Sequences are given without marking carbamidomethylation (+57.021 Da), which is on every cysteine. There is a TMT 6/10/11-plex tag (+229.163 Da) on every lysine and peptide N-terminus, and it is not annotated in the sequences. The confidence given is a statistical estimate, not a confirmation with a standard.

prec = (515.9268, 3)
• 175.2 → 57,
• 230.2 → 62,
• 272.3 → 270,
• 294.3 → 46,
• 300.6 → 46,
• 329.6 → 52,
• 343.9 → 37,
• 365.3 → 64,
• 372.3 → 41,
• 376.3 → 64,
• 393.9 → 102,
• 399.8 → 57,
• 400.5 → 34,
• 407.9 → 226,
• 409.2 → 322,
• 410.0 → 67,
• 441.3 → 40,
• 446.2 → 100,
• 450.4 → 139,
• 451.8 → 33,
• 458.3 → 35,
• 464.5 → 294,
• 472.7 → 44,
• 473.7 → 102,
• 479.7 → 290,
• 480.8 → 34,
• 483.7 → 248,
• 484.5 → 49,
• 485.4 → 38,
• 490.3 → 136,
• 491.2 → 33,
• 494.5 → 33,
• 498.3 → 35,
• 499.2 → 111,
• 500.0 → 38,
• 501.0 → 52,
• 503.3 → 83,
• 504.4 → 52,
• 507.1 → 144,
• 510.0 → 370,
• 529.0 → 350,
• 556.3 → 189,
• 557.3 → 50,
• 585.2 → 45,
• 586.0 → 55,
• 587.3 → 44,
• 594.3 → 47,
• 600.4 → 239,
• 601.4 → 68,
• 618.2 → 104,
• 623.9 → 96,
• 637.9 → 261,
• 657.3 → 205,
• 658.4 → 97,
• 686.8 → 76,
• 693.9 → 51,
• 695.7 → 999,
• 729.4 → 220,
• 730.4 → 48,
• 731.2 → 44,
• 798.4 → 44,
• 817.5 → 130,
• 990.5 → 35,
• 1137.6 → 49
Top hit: EVAAECTFHPR (prob. 99%)
Theoretical neutral mass: 1544.7609 Da | Matched intensity: 38% | Backbone bonds with an ion: 9 of 10 | From protein: Uncharacterized protein (PAPYR_5087, A0ABQ8UKT0) | Position in protein: 364-374
Peak labels:
• 175.2 → 57 y1,
• 230.2 → 62 unknown,
• 272.3 → 270 y2,
• 294.3 → 46 unknown,
• 300.6 → 46 unknown,
• 329.6 → 52 unknown,
• 343.9 → 37 unknown,
• 365.3 → 64 b5^2,
• 372.3 → 41 unknown,
• 376.3 → 64 unknown,
• 393.9 → 102 unknown,
• 399.8 → 57 unknown,
• 400.5 → 34 unknown,
• 407.9 → 226 unknown,
• 409.2 → 322 y3,
• 410.0 → 67 y3 13C,
• 441.3 → 40 unknown,
• 446.2 → 100 unknown,
• 450.4 → 139 unknown,
• 451.8 → 33 unknown,
• 458.3 → 35 b2,
• 464.5 → 294 unknown,
• 472.7 → 44 unknown,
• 473.7 → 102 y7^2,
• 479.7 → 290 unknown,
• 480.8 → 34 unknown,
• 483.7 → 248 unknown,
• 484.5 → 49 unknown,
• 485.4 → 38 unknown,
• 490.3 → 136 unknown,
• 491.2 → 33 unknown,
• 494.5 → 33 unknown,
• 498.3 → 35 unknown,
• 499.2 → 111 unknown,
• 500.0 → 38 unknown,
• 501.0 → 52 unknown,
• 503.3 → 83 unknown,
• 504.4 → 52 unknown,
• 507.1 → 144 unknown,
• 510.0 → 370 precursor-18^3,
• 529.0 → 350 unknown,
• 556.3 → 189 y4,
• 557.3 → 50 y4 13C,
• 585.2 → 45 unknown,
• 586.0 → 55 unknown,
• 587.3 → 44 unknown,
• 594.3 → 47 y10^2,
• 600.4 → 239 b4,
• 601.4 → 68 b4 13C,
• 618.2 → 104 unknown,
• 623.9 → 96 unknown,
• 637.9 → 261 b9^2,
• 657.3 → 205 y5,
• 658.4 → 97 y5 13C,
• 686.8 → 76 unknown,
• 693.9 → 51 unknown,
• 695.7 → 999 unknown,
• 729.4 → 220 b5,
• 730.4 → 48 b5 13C,
• 731.2 → 44 unknown,
• 798.4 → 44 unknown,
• 817.5 → 130 y6,
• 990.5 → 35 b7,
• 1137.6 → 49 b8

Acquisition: Sample from Paratrimastix pyriformis. The sample: material: cells; tmt channels: differential centrifugation subcellular fractions (LOPIT). Digestion was done with trypsin. Fragmentation: CID; instrument: Orbitrap Fusion. Fragments were measured at unit resolution, so match them within 0.5 m/z.